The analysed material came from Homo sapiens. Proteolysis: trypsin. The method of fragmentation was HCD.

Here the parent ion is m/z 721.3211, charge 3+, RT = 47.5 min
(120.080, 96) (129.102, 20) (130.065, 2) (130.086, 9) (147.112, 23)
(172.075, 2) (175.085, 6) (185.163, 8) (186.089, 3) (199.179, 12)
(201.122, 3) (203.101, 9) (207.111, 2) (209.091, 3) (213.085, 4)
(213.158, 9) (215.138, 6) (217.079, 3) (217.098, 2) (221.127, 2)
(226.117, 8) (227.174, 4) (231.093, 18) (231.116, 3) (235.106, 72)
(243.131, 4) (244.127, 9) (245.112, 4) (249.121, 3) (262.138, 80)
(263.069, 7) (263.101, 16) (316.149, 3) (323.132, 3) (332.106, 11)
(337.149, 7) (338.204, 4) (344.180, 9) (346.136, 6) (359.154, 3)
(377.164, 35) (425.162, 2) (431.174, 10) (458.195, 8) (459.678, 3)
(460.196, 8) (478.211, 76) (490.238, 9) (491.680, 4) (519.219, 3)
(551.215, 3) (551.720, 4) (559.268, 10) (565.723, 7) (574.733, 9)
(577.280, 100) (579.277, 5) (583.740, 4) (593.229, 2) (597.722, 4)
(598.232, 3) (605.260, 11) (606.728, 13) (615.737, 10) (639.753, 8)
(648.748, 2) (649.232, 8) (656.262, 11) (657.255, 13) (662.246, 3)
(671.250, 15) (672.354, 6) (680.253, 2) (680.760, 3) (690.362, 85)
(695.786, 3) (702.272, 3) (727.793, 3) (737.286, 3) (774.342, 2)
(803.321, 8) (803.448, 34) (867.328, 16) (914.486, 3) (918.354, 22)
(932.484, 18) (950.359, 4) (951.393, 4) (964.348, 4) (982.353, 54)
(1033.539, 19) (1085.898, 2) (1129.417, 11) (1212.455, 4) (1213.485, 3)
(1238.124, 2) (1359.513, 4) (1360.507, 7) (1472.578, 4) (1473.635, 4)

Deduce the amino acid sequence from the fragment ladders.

Neutral precursor mass: 2160.941 Da, from m/z 721.3211 at charge 3+.

y-ion ladder, read starting at the C-terminus, from H2O plus a proton (19.018):
y1 147.112: +128.094 = K
y2 262.138: +115.026 = D
y3 377.164: +115.026 = D
y4 478.211: +101.047 = T
y5 577.280: +99.069 = V
y6 690.362: +113.082 = L/I
y7 803.448: +113.086 = L/I
y8 932.484: +129.036 = E
y9 1033.539: +101.055 = T
Interval from the last y ion to the full peptide (MH+): 1128.41 = a gap that this step does not resolve

b series, read from the N-terminus, beginning at a proton (1.007):
b2 263.101: +262.094 = tentatively D + F, or M + M, order unknown
b4 490.238: +227.137 = tentatively A + R, or L/I + N, or Q + V, order unknown
b5 605.260: +115.022 = D
b7 867.328: +262.068 = tentatively D + M(+15.99), or M + M, order unknown
b8 982.353: +115.025 = D
b9 1129.417: +147.064 = F
b11 1359.513: +230.096 = tentatively E + T, or M + V, order unknown
b12 1472.578: +113.065 = L/I

Reading, N- to C-terminus: <gap 262.094><gap 227.137>D<gap 262.068>DFTELLVTDDK (unresolved stretches are given as masses). L stands for leucine or isoleucine, which have the same mass.

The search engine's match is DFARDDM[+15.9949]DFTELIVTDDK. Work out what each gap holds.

DF weighs 262.095, for the gap of 262.094.
AR weighs 227.138, for the gap of 227.137.
DM[+15.9949] weighs 262.062, for the gap of 262.068.
Peptide mass: 2160.952 Da (calculated).

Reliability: 99%
Peak identities: 577.280 (y5+); 120.080 (Imm-F); 690.362 (y6+); 262.138 (y2+); 478.211 (y4+); 235.106 (a2+); 982.353 (b8+); 377.164 (y3+); 803.448 (y7+); 147.112 (y1+); 918.354 (b8-CH4SO+); 129.102 (y1-H2O+); 1033.539 (y9+); 932.484 (y8+); 231.093 (y4-NH3++); 867.328 (b7+); 263.101 (b2+); 671.250 (b11-H2O++); 606.728 (b10-H2O++); 199.179 (internal-LI-CO); 605.260 (b5+); 332.106 (internal-TDD); 1129.417 (b9+); 615.737 (b10++); 559.268 (y5-H2O+); 431.174 (internal-VTDD); 213.158 (internal-IV); 130.086 (y1-NH3+); 490.238 (b4+); 244.127 (y2-H2O+); 344.180 (internal-TEL); 460.196 (y4-H2O+); 458.195 (internal-ARDD); 803.321 (b7-CH4SO+); 185.163 (internal-IV-CO); 263.069 (internal-DM[+15.9949]); 672.354 (y6-H2O+); 215.138 (internal-EL-CO); 227.174 (internal-LI); 491.680 (b8++); 1472.578 (b12+); 245.112 (y2-NH3+); 1212.455 (b10-H2O+); 1359.513 (b11+); 964.348 (b8-H2O+); 243.131 (internal-EL); 914.486 (y8-H2O+); 359.154 (y3-H2O+); 249.121 (internal-FT); 217.079 (internal-TD); 201.122 (internal-VT); 316.149 (internal-VTD); 727.793 (b12-H2O++); 680.760 (b11++ isotope); 702.272 (b6-H2O+); 425.162 (b7-H2O++); 680.253 (b11++); 221.127 (internal-FT-CO)